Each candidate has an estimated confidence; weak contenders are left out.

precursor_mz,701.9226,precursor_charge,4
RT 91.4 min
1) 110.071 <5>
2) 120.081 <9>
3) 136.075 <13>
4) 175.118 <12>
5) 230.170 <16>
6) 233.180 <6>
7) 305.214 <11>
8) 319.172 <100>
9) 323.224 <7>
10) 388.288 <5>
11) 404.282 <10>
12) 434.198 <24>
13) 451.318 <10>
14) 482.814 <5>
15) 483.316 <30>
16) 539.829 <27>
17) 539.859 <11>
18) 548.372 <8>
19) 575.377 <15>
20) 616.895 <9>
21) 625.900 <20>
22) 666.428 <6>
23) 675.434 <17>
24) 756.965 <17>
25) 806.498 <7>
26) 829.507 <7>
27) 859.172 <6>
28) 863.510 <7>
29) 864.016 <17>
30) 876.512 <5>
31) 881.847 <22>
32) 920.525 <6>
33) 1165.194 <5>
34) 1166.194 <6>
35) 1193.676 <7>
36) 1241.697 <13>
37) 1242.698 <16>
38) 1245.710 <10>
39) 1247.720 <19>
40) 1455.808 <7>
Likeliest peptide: no confident match
Observed mass: 2803.661 Da

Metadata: The sample was taken from Homo sapiens. The protease used was trypsin. Tandem mass spectra were obtained on Orbitrap Exploris 480 by means of HCD fragmentation.